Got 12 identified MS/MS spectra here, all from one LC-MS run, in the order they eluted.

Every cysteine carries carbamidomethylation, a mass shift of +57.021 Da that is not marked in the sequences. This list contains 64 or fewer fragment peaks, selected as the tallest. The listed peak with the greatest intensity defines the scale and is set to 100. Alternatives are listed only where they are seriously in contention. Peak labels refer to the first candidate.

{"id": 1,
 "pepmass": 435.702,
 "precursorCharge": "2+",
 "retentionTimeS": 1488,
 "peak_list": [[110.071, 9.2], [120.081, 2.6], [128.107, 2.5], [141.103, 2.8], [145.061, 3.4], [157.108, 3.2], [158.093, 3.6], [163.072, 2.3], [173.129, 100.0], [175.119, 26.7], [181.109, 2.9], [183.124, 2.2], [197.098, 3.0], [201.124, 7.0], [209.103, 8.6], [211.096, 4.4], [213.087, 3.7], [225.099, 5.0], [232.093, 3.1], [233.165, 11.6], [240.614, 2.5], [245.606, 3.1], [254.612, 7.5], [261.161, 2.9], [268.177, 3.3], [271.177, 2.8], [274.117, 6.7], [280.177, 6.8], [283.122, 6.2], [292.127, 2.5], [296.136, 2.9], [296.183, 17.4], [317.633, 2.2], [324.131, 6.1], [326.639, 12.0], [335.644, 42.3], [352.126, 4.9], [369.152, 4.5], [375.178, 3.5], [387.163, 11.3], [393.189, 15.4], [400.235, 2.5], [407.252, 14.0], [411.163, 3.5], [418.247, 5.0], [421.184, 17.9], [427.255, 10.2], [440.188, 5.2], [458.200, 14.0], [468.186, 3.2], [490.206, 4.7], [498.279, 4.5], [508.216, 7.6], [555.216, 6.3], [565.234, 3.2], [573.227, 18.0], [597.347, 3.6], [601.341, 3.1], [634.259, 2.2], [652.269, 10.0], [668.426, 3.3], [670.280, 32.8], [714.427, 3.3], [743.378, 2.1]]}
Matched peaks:
163.07,y2+
387.16,y4+
458.20,y5+
573.23,y6+
670.28,y7+
335.64,y7++
201.12,b2+
145.06,y2-H2O+
232.09,y3-H2O+
369.15,y4-H2O+
440.19,y5-H2O+
555.22,y6-H2O+
652.27,y7-H2O+
326.64,y7-H2O++
173.13,a2+
181.11,internal-AH-CO
209.10,internal-AH
213.09,internal-PD
225.10,internal-HS
296.14,internal-AHS
324.13,internal-DAH
411.16,internal-DAHS
421.18,internal-PDAH
508.22,internal-PDAHS
565.23,internal-PDAHSG
110.07,Imm-H
Proposed peptide: SLPDAHSGS [almost certain]
Another precursor seems to contribute: RINNVVR (2+), giving y1+ 175.12, b4+ 498.28, b5+ 597.35, y5+ 601.34, y6+ 714.43

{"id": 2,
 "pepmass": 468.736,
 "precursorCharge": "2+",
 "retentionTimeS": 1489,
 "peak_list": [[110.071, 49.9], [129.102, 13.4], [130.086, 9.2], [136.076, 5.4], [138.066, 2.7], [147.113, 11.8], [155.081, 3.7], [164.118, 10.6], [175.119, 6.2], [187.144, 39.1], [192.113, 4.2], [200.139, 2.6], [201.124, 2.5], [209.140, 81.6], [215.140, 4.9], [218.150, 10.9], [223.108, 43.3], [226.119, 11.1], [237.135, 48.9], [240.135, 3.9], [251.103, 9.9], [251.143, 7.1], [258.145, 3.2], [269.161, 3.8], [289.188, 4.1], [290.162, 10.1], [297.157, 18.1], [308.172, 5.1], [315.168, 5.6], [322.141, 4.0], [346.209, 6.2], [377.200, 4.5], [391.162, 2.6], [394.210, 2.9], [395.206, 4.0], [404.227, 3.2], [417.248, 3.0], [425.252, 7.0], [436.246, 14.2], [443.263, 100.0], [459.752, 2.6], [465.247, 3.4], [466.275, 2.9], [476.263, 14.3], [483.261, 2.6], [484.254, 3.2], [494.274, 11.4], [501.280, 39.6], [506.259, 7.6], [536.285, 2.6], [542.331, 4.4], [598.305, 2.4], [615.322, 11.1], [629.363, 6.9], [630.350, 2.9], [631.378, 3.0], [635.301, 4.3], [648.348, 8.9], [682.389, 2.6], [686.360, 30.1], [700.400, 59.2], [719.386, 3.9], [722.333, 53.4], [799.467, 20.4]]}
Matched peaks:
175.12,y1+
506.26,y4+
635.30,y5+
722.33,y6+
215.14,b2+
187.14,a2+
Proposed peptide: TLSEETTR [highly likely]
Another precursor seems to contribute: HVASVPGAAK (2+), giving y1+ 147.11, y2+ 218.15, b2+ 237.14, y3+ 289.19, b3+ 308.17, y4+ 346.21, b4+ 395.21, y5+ 443.26, b5+ 494.27, y6+ 542.33, y7+ 629.36, b7+ 648.35, y8+ 700.40, b8+ 719.39, y9+ 799.47

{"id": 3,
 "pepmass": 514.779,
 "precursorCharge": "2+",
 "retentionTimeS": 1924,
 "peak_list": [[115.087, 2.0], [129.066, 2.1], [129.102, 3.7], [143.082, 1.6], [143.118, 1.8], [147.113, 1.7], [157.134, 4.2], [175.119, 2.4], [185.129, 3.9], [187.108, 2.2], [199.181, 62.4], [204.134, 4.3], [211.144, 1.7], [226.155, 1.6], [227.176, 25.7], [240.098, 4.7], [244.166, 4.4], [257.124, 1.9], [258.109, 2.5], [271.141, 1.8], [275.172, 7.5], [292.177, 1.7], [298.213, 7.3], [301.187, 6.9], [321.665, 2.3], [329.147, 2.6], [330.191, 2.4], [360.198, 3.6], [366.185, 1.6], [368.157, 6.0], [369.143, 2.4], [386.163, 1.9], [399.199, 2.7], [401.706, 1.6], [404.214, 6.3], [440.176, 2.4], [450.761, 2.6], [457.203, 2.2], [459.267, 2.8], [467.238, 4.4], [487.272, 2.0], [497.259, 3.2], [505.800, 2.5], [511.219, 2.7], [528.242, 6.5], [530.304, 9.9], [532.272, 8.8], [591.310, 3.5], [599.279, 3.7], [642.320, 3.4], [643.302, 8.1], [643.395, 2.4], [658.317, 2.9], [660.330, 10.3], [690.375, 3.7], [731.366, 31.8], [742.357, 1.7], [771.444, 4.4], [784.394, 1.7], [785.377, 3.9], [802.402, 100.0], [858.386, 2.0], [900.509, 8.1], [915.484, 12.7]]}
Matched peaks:
175.12,y1+
360.20,y3+
459.27,y4+
530.30,y5+
771.44,y7+
258.11,b2+
386.16,b3+
240.10,b2-H2O+
368.16,b3-H2O+
369.14,b3-NH3+
Proposed peptide: EQQIAVANR [highly likely]
Another precursor seems to contribute: LLAAQQEAGK (2+), giving y1+ 147.11, y2+ 204.13, b2+ 227.18, y3+ 275.17, b3+ 298.21, y4+ 404.21, y5+ 532.27, y6+ 660.33, y7+ 731.37, y8+ 802.40, y9+ 915.48

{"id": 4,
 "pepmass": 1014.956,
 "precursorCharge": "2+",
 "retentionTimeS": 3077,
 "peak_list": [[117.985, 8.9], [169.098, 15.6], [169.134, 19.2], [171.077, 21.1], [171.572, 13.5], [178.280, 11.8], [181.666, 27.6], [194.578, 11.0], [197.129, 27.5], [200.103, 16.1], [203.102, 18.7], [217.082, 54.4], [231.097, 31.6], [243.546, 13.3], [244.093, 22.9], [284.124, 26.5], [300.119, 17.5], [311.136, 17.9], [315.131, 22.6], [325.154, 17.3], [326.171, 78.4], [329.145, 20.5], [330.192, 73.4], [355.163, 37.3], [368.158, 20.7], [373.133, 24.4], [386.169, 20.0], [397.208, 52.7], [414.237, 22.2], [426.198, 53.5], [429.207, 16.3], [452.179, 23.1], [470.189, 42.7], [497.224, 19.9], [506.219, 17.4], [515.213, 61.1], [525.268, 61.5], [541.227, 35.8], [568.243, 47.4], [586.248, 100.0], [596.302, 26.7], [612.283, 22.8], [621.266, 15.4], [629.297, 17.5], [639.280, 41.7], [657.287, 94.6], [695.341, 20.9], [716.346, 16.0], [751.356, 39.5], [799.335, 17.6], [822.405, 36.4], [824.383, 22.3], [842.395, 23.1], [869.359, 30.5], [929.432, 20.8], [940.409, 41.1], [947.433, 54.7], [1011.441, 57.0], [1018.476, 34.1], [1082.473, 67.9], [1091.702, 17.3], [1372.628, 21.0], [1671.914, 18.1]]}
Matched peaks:
947.43,y9+
1018.48,y10+
1372.63,y14+
200.10,b3+
386.17,b5+
515.21,b6+
586.25,b7+
657.29,b8+
869.36,b10+
940.41,b11+
1011.44,b12+
1082.47,b13+
217.08,y2-H2O+
929.43,y9-H2O+
368.16,b5-H2O+
568.24,b7-H2O+
639.28,b8-H2O+
244.09,internal-GGE
284.12,internal-APD
311.14,internal-EAQ-H2O
315.13,internal-AGGE
326.17,internal-PVE
329.15,internal-EAQ
355.16,internal-AAPD
397.21,internal-APVE
426.20,internal-PDAAA
525.27,internal-PVEAQ
Proposed peptide: AAGGEEAAPDAAAPVEAQSTES [highly likely]

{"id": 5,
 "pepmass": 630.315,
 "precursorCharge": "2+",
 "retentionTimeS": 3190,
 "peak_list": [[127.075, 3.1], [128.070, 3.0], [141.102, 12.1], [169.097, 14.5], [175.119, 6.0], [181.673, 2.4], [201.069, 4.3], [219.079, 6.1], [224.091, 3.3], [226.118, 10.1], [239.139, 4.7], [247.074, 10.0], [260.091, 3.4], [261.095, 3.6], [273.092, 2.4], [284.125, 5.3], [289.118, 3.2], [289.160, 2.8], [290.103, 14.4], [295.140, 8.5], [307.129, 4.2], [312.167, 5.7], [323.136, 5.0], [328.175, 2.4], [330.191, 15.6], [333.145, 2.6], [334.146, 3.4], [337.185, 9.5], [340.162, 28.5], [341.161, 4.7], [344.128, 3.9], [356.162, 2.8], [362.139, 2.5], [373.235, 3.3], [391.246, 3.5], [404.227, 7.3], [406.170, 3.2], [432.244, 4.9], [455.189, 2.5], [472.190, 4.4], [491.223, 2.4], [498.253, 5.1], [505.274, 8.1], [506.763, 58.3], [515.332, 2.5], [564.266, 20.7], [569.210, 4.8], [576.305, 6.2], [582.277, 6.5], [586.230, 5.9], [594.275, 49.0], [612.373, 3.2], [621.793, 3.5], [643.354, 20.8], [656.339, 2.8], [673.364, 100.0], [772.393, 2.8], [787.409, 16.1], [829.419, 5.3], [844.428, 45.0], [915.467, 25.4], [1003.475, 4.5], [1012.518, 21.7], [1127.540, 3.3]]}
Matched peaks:
175.12,y1+
289.16,y3+
643.35,y7+
772.39,y8+
829.42,y9+
1003.48,y11+
239.14,b2-H2O+
621.79,precursor-NH3++
Proposed peptide: [Acetyl]-TLSSGEPSAVGGR [highly likely]
Another precursor seems to contribute: MDPAGNPATGTAR (2+), giving b2+ 247.07, b3+ 344.13, y4+ 404.23, y5+ 505.27, y6+ 576.31, b6+ 586.23, y7+ 673.36, y8+ 787.41, y9+ 844.43, y10+ 915.47, y11+ 1012.52, y12+ 1127.54

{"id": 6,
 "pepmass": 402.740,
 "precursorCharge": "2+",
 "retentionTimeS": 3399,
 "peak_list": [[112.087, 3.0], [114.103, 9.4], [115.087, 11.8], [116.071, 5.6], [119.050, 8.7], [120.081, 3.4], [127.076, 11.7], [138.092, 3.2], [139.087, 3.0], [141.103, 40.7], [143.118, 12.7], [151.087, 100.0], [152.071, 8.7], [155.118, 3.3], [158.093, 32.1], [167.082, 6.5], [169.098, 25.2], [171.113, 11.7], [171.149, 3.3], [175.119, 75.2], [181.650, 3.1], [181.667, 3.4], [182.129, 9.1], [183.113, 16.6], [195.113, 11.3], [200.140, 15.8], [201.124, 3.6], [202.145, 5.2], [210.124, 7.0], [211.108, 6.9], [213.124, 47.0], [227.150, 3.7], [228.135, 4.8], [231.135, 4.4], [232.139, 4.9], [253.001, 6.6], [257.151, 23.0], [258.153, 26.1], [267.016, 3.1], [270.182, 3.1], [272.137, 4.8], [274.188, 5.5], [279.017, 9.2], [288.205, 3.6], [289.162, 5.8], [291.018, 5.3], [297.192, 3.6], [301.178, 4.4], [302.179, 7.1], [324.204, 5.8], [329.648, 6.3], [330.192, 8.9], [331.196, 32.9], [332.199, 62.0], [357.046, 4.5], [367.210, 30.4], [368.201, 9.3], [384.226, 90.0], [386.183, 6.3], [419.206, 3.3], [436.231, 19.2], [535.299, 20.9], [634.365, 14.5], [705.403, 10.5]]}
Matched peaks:
175.12,y1+
232.14,y2+
289.16,y3+
436.23,y4+
535.30,y5+
634.37,y6+
705.40,y7+
171.11,b2+
270.18,b3+
158.09,y1-NH3+
272.14,y3-NH3+
419.21,y4-NH3+
143.12,a2+
112.09,Imm-R-NH3
120.08,Imm-F
Proposed peptide: VAVVFGGR [almost certain]

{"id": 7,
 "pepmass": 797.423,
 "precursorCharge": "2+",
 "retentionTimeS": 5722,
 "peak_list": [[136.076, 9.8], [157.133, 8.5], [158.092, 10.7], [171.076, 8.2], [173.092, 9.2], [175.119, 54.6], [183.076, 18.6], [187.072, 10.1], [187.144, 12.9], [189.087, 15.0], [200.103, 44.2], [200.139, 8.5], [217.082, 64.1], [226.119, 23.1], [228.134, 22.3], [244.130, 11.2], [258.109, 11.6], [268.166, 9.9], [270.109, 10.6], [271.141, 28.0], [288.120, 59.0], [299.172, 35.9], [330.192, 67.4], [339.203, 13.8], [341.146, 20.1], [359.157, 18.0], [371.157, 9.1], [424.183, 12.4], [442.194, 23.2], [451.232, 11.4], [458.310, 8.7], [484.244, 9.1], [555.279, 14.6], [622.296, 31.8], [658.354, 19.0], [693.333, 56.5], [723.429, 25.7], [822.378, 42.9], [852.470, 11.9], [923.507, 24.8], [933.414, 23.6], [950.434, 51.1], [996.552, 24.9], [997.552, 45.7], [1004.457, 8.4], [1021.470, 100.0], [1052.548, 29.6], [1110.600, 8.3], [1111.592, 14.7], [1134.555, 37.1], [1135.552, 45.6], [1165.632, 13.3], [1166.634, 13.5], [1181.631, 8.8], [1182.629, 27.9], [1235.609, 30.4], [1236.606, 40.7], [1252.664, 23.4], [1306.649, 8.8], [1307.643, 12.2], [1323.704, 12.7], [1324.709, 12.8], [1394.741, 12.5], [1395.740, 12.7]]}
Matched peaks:
175.12,y1+
458.31,y4+
723.43,y6+
852.47,y7+
923.51,y8+
1052.55,y9+
1165.63,y10+
1252.66,y11+
1323.70,y12+
1394.74,y13+
200.10,b2+
271.14,b3+
158.09,y1-NH3+
183.08,b2-NH3+
1166.63,y10+ isotope
1324.71,y12+ isotope
1395.74,y13+ isotope
Proposed peptide: AQAASLEAEHQAIVR [almost certain]
Another precursor seems to contribute: TDAATLAQEAGNFER (2+), giving b2+ 217.08, b3+ 288.12, b4+ 359.16, y3+ 451.23, y5+ 622.30, y6+ 693.33, y7+ 822.38, y8+ 950.43, y9+ 1021.47, y10+ 1134.56, y11+ 1235.61, y12+ 1306.65

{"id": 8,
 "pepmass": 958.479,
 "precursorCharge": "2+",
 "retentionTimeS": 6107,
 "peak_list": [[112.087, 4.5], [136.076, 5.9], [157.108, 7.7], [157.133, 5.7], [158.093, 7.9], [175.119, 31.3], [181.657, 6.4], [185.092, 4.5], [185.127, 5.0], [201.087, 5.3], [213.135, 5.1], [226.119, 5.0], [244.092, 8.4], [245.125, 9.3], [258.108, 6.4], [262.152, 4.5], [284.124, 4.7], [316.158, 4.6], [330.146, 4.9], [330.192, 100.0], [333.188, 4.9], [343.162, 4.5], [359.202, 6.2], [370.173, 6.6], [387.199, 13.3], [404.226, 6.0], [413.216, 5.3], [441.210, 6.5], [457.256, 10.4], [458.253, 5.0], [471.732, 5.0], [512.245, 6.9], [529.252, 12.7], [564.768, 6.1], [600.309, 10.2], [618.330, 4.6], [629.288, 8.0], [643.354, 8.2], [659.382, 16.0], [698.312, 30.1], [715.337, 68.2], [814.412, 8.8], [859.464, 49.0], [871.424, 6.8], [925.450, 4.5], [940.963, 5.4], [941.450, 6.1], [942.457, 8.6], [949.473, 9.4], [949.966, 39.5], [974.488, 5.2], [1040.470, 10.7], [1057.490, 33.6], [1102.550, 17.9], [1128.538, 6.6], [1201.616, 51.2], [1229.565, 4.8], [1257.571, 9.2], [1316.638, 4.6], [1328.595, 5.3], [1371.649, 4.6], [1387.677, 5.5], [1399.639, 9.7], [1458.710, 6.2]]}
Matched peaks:
175.12,y1+
262.15,y2+
333.19,y3+
404.23,y4+
659.38,y7+
859.46,y9+
974.49,y10+
1102.55,y12+
1201.62,y13+
1316.64,y14+
1387.68,y15+
1458.71,y16+
387.20,b3+
600.31,b6+
715.34,b7+
814.41,b8+
871.42,b9+
942.46,b10+
471.73,b10++
1057.49,b11+
529.25,b11++
1128.54,b12+
564.77,b12++
1257.57,b13+
629.29,b13++
1328.60,b14+
1399.64,b15+
157.11,y1-H2O+
158.09,y1-NH3+
245.13,y2-NH3+
316.16,y3-NH3+
370.17,b3-NH3+
441.21,b4-NH3+
512.25,b5-NH3+
698.31,b7-NH3+
925.45,b10-NH3+
1040.47,b11-NH3+
359.20,a3+
1371.65,a15+
949.47,precursor-H2O++
949.97,precursor-NH3++
157.13,internal-AI-CO
185.13,internal-AI
201.09,internal-EA
244.09,internal-GAD
258.11,internal-AAD
343.16,internal-EAAA
112.09,Imm-R-NH3
Proposed peptide: RTEAAADVGADAEAAIAASR [almost certain]

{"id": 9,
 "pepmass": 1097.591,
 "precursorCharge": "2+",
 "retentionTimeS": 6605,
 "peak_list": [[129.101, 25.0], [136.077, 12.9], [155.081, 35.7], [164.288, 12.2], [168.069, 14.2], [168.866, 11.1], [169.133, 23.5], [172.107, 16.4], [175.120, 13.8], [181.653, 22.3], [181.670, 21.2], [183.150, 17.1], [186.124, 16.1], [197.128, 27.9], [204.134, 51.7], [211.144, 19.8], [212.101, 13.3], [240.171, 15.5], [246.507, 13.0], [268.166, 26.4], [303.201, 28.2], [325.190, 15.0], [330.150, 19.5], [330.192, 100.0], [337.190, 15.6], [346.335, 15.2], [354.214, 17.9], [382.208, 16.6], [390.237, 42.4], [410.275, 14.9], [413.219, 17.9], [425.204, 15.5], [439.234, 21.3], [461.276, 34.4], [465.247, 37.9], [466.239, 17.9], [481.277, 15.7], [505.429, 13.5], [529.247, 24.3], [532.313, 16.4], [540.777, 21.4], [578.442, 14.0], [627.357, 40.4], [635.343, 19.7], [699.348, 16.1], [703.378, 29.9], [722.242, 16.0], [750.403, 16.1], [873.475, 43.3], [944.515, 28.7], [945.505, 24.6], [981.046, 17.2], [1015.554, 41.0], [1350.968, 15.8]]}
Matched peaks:
204.13,y2+
303.20,y3+
390.24,y4+
461.28,y5+
532.31,y6+
703.38,y8+
873.48,y10+
944.52,y11+
1015.55,y12+
268.17,b3+
325.19,b4+
699.35,b8+
129.10,y1-H2O+
186.12,y2-H2O+
240.17,a3+
212.10,internal-GGP
382.21,internal-PGLGG
529.25,internal-PGLGGM[Oxidation]
Proposed peptide: GLPGLGGM[Oxidation]LGGGPVAAGLGNAASVGK [highly likely]

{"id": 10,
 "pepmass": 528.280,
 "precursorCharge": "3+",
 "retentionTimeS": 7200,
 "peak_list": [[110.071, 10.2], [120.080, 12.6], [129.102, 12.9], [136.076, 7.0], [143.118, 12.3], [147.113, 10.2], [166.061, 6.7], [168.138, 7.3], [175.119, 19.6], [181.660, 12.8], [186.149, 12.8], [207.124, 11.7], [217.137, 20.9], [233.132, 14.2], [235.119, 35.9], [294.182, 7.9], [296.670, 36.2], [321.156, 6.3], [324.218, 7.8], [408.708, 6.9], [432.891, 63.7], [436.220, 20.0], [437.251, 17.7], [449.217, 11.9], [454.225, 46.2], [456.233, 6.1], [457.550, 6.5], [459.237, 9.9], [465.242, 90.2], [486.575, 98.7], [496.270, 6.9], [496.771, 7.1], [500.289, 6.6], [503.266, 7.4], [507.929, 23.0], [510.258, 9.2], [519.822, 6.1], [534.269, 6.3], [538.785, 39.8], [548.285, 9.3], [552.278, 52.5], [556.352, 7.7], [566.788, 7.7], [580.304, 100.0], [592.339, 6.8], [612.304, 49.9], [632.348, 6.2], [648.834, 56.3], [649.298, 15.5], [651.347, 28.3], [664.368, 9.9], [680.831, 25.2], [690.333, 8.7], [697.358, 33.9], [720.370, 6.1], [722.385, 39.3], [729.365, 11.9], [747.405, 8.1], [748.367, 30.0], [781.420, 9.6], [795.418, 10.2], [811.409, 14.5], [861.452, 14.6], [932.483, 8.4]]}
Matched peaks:
175.12,y1+
437.25,y3+
552.28,y4+
651.35,y5+
722.39,y6+
534.27,b5+
649.30,b6+
748.37,b7+
861.45,b8+
932.48,b9+
321.16,y2-NH3+
747.41,y13-H2O++
720.37,a7+
110.07,Imm-H
136.08,Imm-Y
Proposed peptide: AEPHVDVIAVDVYR [almost certain]

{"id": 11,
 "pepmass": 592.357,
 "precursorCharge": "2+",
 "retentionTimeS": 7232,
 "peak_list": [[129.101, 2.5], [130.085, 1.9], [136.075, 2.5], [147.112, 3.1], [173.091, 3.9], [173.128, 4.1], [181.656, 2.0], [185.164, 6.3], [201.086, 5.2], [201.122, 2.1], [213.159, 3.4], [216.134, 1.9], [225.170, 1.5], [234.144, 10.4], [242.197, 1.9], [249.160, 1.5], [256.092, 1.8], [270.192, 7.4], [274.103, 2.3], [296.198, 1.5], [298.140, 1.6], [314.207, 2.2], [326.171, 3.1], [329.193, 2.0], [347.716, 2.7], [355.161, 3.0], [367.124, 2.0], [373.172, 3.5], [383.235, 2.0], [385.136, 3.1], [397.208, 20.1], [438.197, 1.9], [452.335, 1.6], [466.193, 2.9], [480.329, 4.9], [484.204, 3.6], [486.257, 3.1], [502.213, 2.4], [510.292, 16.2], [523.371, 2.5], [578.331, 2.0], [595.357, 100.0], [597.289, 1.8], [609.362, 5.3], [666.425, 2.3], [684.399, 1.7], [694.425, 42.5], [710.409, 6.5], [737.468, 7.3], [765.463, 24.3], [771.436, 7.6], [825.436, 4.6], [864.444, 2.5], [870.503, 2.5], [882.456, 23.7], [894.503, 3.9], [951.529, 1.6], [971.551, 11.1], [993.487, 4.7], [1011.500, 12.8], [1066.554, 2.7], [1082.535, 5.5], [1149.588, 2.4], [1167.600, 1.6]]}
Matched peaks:
329.19,y3+
684.40,y6+
771.44,y7+
870.50,y8+
971.55,y9+
213.16,b2+
314.21,b3+
296.20,b3-H2O+
185.16,a2+
Proposed peptide: LVTVSELLGPR [highly likely]
Another precursor seems to contribute: RIPLDVAEGDTVIYSK (3+), giving y1+ 147.11, y2+ 234.14, b2+ 270.19, y3+ 397.21, b4+ 480.33, y4+ 510.29, b5+ 595.36, y5+ 609.36, b6+ 694.43, y6+ 710.41, b7+ 765.46, y7+ 825.44, y8+ 882.46, b8+ 894.50, b9+ 951.53, y9+ 1011.50, b10+ 1066.55, y10+ 1082.54, b11+ 1167.60

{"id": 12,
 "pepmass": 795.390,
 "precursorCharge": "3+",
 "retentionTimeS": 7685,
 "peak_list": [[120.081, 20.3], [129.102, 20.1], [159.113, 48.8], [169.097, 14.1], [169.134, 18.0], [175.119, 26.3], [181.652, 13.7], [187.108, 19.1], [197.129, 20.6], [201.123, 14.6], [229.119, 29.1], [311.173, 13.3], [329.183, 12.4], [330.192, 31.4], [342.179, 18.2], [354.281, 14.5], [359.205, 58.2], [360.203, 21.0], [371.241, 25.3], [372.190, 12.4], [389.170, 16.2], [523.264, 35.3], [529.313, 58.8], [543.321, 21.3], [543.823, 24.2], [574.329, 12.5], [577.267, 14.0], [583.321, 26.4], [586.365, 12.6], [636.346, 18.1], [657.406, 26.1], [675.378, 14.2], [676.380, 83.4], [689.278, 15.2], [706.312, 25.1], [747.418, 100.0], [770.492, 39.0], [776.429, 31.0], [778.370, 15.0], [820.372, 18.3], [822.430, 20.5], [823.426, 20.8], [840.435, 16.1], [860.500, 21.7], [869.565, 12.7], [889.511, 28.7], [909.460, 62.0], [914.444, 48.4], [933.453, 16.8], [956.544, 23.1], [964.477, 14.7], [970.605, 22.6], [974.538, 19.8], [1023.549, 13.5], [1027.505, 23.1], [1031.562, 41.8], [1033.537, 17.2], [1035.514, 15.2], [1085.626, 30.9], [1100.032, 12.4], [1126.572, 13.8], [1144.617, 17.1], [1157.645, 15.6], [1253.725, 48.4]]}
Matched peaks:
175.12,y1+
360.20,y4+
523.26,y5+
636.35,y6+
822.43,y7+
909.46,y8+
187.11,b2+
964.48,b10+
169.10,b2-H2O+
159.11,a2+
823.43,y7+ isotope
Proposed peptide: SVEGGKPPPDPDDAISWLYGGAR [highly likely]
Another precursor seems to contribute: WTAIAAIDEGVPAPVLTTALQSR (3+), giving y5+ 574.33, y6+ 675.38, y7+ 776.43, y8+ 889.51, y12+ 1253.73

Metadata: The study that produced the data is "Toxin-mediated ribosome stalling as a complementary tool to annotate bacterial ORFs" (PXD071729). The origin of the sample is Mycobacterium tuberculosis H37Rv. The study uses induction of the ribosome-stalling toxin VapC4 in Mycobacterium tuberculosis to find newly synthesized proteins and help annotate open reading frames. A vapC4 expression plasmid was induced (or not) with anhydrotetracycline in a parental strain and a vapBC4 deletion strain, and nascent proteins were labelled and enriched. For digestion, trypsin was used. Spectra were acquired on Orbitrap Eclipse.